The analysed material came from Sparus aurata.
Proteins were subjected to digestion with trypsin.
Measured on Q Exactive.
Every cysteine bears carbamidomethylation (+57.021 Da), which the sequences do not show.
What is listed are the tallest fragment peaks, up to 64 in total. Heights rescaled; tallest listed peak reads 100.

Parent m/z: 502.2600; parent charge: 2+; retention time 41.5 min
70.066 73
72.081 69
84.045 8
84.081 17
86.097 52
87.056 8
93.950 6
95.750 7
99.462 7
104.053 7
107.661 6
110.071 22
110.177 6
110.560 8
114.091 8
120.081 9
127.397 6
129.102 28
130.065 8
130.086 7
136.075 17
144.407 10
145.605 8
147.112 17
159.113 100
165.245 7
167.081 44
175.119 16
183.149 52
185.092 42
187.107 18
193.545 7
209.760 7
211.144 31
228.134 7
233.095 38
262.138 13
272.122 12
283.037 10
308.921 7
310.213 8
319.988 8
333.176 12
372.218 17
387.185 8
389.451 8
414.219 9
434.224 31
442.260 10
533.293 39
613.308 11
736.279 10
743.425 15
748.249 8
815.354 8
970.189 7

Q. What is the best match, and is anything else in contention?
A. EMPIVTADK (very high, 99%)

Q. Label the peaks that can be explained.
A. y1 (147.112), y2 (262.138), y3 (333.176), y4 (434.224), y5 (533.293), y7 (743.425), y7++ (372.218), y1-H2O (129.102), y1-NH3 (130.086), a2 (233.095), internal-PIV (310.213), internal-VTAD (387.185), Imm-P (70.066), Imm-V (72.081), Imm-E-H2O (84.045), Imm-K-NH3 (84.081), Imm-L/I (86.097), Imm-M (104.053)

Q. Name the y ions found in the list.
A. y1, y2, y3, y4, y5 and y7.